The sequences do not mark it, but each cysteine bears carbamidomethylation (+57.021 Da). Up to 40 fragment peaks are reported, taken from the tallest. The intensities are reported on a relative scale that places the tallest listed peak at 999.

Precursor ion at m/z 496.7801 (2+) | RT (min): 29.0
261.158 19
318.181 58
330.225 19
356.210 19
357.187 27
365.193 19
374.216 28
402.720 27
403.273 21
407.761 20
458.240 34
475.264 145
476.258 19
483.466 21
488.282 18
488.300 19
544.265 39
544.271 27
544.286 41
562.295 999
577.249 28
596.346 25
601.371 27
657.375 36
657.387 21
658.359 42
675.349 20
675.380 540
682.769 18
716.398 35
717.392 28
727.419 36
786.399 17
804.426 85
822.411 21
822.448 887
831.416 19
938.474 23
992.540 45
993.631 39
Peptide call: AVFLSTQAR - 0.99
Modifications: none; Formula: C44H73N13O13; Theoretical neutral mass: 991.5451 Da; Precursor error: +0.6 ppm; Explained intensity: 80%; Stretches of unproven order: A1-V2, Q7-R9
Assignments:
261.158 19 internal FL
318.181 58 b3
330.225 19 unknown
356.210 19 unknown
357.187 27 y3-NH3
365.193 19 unknown
374.216 28 y3
402.720 27 y7-H2O++
403.273 21 unknown
407.761 20 unknown
458.240 34 y4-NH3
475.264 145 y4
476.258 19 unknown
483.466 21 unknown
488.282 18 unknown
488.300 19 unknown
544.265 39 unknown
544.271 27 unknown
544.286 41 y5-H2O
562.295 999 y5
577.249 28 unknown
596.346 25 unknown
601.371 27 unknown
657.375 36 y6-H2O
657.387 21 unknown
658.359 42 y6-NH3
675.349 20 unknown
675.380 540 y6
682.769 18 unknown
716.398 35 unknown
717.392 28 unknown
727.419 36 unknown
786.399 17 unknown
804.426 85 unknown
822.411 21 unknown
822.448 887 y7
831.416 19 unknown
938.474 23 unknown
992.540 45 unknown
993.631 39 unknown

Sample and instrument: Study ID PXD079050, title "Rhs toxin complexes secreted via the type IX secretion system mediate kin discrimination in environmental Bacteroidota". Species sampled: Chryseobacterium nematophagum. Digest: trypsin. Recorded on timsTOF HT.